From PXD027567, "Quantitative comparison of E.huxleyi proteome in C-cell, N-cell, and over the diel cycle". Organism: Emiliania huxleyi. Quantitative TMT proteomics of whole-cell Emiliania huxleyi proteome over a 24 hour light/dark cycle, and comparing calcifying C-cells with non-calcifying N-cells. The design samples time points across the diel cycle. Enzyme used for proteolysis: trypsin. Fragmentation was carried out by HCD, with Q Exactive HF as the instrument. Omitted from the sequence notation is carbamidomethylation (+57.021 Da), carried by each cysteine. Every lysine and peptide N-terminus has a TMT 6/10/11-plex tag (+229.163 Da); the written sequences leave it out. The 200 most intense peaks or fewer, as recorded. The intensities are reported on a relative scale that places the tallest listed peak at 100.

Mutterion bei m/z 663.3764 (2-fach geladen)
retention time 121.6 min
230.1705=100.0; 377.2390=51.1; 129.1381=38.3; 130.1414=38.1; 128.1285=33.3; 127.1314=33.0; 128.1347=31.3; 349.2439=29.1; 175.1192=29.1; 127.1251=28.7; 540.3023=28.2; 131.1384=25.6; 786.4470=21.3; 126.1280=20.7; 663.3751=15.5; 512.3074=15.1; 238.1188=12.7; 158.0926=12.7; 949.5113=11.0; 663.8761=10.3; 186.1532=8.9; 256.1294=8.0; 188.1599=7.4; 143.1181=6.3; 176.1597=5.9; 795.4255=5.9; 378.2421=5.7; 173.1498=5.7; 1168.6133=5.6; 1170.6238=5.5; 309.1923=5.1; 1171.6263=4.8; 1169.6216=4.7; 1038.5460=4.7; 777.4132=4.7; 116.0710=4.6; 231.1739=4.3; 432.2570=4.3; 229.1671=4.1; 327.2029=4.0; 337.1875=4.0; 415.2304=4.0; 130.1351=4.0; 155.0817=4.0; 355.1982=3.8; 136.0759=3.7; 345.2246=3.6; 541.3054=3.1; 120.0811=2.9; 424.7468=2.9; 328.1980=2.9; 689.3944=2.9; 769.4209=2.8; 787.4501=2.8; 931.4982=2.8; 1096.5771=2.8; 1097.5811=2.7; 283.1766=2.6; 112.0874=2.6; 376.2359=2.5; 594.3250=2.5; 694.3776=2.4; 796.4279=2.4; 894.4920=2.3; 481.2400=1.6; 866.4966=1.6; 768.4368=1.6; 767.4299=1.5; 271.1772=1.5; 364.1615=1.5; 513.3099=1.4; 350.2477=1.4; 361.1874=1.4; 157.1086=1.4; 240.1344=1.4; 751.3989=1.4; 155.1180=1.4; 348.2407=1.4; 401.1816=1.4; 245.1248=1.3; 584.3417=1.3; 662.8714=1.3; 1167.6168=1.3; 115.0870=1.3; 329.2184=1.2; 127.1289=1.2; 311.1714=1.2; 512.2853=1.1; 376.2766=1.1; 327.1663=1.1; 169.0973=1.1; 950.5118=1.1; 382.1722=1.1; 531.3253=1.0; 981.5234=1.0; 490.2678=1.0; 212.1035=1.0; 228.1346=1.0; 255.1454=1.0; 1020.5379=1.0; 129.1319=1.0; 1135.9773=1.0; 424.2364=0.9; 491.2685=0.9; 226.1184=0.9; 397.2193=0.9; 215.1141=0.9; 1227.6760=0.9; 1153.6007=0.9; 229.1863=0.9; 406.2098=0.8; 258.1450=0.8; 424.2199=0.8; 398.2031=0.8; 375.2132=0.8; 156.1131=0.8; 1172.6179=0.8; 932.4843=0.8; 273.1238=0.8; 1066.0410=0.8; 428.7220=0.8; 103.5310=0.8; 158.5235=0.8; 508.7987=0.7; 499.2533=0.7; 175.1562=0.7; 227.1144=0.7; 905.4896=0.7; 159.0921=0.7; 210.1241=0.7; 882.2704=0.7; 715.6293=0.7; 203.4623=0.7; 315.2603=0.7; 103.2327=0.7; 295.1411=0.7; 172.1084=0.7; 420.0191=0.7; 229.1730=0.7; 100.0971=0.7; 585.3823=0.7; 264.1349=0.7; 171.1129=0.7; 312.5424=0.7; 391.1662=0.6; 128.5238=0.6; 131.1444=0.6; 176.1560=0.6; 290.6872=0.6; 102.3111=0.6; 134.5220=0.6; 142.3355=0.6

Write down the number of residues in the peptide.
10 residues in total.

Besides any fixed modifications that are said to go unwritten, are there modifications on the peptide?
No, there is none to report.

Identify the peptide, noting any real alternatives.
FYPGTVSGIR, confident, 99%

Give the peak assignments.
Imm-R-NH3 at 112.09, Imm-F at 120.08, reporter ion at 126.13, reporter ion at 127.13, reporter ion at 127.13, reporter ion at 127.13, reporter ion at 128.13, reporter ion at 128.13, reporter ion at 129.13, reporter ion at 129.14, reporter ion at 130.14, reporter ion at 130.14, reporter ion at 131.14, reporter ion at 131.14, Imm-Y at 136.08, internal-GI-CO at 143.12, internal-PG at 155.08, y1-H2O at 157.11, y1-NH3 at 158.09, internal-GI at 171.11, y1 at 175.12, whole tag at 230.17, whole tag isotope at 231.17, internal-PGT-H2O at 238.12, internal-GTV-H2O at 240.13, internal-PGT at 256.13, internal-GTV at 258.15, y2-NH3 at 271.18, y3-NH3 at 328.20, y3 at 345.22, a1 at 349.24, a1 isotope at 350.25, internal-PGTV at 355.20, b1 at 377.24, b1 isotope at 378.24, y4-NH3 at 415.23, y4 at 432.26, internal-PGTVSG at 499.25, a2 at 512.31, a2 isotope at 513.31, y5 at 531.33, b2 at 540.30, b2 isotope at 541.31, prec++ at 663.38, prec++ isotope at 663.88, y7 at 689.39, b4 at 694.38, a5 at 767.43, y8-H2O at 768.44, y8-NH3 at 769.42, b5-H2O at 777.41, y8 at 786.45, y8 isotope at 787.45, b5 at 795.43, b5 isotope at 796.43, a6 at 866.50, b6 at 894.49, y9-H2O at 931.50, y9-NH3 at 932.48, y9 at 949.51, y9 isotope at 950.51, b7 at 981.52, b8-H2O at 1020.54, b8 at 1038.55

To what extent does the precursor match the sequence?
Calculation gives m/z 663.3744, hence an error of +3.0 ppm.

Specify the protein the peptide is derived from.
inorganic diphosphatase (EMIHUDRAFT_437335, R1FU37), residues 212 to 221; number of other genes with the same peptide: 1.

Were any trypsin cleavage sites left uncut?
Zero.

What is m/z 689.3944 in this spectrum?
It is y7 at m/z 689.3944: the last 7 residues (GTVSGIR), charge 1+.